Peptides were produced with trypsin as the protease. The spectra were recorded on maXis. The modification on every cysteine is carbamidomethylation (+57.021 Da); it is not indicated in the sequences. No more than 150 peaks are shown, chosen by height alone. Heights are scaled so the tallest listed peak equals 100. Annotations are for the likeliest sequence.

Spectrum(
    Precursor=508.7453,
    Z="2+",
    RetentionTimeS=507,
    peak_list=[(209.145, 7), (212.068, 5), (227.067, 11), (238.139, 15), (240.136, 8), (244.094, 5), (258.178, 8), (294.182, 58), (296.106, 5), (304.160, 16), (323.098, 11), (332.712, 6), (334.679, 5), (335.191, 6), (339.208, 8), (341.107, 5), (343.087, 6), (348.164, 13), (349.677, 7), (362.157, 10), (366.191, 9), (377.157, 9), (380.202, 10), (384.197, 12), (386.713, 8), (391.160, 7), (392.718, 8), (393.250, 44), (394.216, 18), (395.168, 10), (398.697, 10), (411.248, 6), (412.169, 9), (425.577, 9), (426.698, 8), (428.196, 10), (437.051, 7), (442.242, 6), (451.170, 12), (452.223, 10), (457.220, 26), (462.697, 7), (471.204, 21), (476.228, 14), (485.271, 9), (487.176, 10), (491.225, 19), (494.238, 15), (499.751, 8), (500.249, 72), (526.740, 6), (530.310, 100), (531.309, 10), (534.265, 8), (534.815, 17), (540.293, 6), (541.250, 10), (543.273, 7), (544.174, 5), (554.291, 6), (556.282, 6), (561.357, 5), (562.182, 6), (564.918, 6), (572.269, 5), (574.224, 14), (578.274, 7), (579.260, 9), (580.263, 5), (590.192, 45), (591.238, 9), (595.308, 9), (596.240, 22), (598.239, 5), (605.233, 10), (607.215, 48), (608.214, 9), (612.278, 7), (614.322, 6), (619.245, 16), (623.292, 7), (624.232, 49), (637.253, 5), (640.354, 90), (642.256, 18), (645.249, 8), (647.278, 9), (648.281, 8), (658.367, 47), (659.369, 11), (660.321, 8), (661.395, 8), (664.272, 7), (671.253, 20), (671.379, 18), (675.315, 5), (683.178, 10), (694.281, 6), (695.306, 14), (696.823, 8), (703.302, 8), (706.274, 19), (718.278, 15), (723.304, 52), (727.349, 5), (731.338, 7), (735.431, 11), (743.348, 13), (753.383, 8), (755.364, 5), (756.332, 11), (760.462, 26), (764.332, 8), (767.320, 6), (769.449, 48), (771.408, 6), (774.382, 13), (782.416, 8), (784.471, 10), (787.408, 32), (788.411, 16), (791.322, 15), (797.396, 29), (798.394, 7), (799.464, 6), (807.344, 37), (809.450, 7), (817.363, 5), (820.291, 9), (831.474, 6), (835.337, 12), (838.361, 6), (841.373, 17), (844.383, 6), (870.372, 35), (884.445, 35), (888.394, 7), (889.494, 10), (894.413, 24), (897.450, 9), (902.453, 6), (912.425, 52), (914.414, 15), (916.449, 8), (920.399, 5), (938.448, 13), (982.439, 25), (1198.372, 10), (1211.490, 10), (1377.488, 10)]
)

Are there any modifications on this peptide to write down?
No modifications to list.

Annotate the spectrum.
294.182 = y2+ +FK; 393.250 = y3+ +V; 530.310 = y4+ +H; 658.367 = y5+ +Q; 787.408 = y6+ +E; 487.176 = b4+; 624.232 = b5+ +H; 723.304 = b6+ +V; 362.157 = b6++; 870.372 = b7+ +F; 212.068 = b2-H2O+; 341.107 = b3-H2O+; 607.215 = b5-NH3+; 706.274 = b6-NH3+; 596.240 = a5+; 695.306 = a6+; 377.157 = int EQH-H2O; 395.168 = int EQH; 494.238 = int EQHV; 531.309 = y4+ isotope; 608.214 = b5-NH3+ isotope; 659.369 = y5+ isotope; 788.411 = y6+ isotope

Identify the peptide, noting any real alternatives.
DNEQHVFK
Confidence: 99%

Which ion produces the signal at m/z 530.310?
m/z 530.310, ion y4+, the last 4 residues (HVFK), charge 1+.

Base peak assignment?
The peak at m/z 530.310 belongs to y4+, i.e. the last 4 residues (HVFK), charge 1+.

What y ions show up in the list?
y2, y3, y4, y5 and y6.